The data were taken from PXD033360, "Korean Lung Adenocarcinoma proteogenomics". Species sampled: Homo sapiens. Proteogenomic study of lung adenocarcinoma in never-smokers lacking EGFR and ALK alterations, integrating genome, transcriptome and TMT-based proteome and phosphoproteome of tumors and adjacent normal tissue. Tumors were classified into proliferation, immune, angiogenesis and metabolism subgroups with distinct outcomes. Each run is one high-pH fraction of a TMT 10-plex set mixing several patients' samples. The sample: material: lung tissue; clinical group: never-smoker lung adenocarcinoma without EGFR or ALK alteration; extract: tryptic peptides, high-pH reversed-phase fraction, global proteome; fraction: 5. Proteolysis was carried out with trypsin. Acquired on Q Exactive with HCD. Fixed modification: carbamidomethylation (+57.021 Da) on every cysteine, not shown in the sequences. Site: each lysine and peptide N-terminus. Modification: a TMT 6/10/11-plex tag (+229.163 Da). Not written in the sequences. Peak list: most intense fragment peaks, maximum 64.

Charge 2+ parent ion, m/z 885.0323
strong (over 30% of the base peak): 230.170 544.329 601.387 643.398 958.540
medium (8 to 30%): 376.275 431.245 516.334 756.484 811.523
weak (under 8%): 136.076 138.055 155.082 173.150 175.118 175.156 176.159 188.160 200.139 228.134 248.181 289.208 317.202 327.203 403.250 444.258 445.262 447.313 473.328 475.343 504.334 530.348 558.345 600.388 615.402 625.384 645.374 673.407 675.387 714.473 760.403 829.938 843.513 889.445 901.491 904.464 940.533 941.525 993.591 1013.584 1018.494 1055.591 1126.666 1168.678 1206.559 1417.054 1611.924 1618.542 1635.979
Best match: SNLVISDPIPGAK - 99%
Chemical formula: C74[13C]8H139N17[15N]2O23; Theoretical neutral mass: 1768.0500 Da; Backbone bonds with an ion: 12 of 12; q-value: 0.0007; Source protein: BAR/IMD domain-containing adapter protein 2 (BAIAP2, Q9UQB8); Residues: 263-275; Species: Homo sapiens
Annotation:
m/z 155.08: int PG
m/z 200.14: int NL-CO
m/z 228.13: int NL
m/z 230.17: cleaved tag
m/z 289.21: a1
m/z 317.20: b1
m/z 327.20: int NLV
m/z 376.28: y1
m/z 403.25: a2
m/z 431.25: b2
m/z 447.31: y2
m/z 504.33: y3
m/z 516.33: a3
m/z 544.33: b3
m/z 601.39: y4
m/z 615.40: a4
m/z 625.38: b4-H2O
m/z 643.40: b4
m/z 714.47: y5
m/z 756.48: b5
m/z 811.52: y6
m/z 843.51: b6
m/z 940.53: b7-H2O
m/z 958.54: b7
m/z 1013.58: y8
m/z 1055.59: b8
m/z 1126.67: y9
m/z 1168.68: b9